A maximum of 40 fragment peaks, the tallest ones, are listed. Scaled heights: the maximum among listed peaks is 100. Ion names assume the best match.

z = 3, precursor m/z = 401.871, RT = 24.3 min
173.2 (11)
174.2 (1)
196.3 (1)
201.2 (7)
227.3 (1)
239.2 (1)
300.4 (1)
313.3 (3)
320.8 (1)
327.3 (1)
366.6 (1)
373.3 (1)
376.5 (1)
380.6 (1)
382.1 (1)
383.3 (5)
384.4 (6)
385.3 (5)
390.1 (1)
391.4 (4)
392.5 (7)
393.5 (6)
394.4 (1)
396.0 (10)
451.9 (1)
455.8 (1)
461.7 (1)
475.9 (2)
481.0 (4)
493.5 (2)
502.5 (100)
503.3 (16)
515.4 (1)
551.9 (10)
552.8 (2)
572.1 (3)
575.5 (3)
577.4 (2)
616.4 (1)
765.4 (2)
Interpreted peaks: a2 at 173.2, b2 at 201.2, y6^2 at 383.3, y3 at 391.4, precursor-H2O^3 at 396.0, y8^2 at 502.5, y9^2 at 551.9, y4 at 577.4
Match: TVTHGMWPFK
Confidence: 0.99
PTMs: none
Formula: C57H82N14O13S
Explained intensity: 65%
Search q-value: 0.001
Measured neutral mass: 1202.591 Da
Order not fixed by the main ion series: T3-H4, G5-M6, P8-K10

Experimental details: Source organism: Leishmania infantum. Affinity purification–mass spectrometry was used to define the interactomes of the Cullin-1-RING ligase components SKP1 and CUL1 in Leishmania infantum promastigotes. Lines expressing endogenously tagged 3xmyc-mCherry::SKP1 or 3xmyc-mCherry::CUL1 (three replicates each) were immunoprecipitated with anti-myc beads and compared to the untagged parental Cas9 T7 line (two replicates) as a negative control. Experimental condition: material: promastigote cells; genotype: parental Cas9 T7 (untagged control); treatment: anti-myc pull-down, no bait (control); extract: anti-myc immunoprecipitate, on-bead tryptic digest. The proteins had been digested by trypsin. Data were collected with CID fragmentation on LTQ Orbitrap Velos. Fragment tolerance: 0.5 m/z.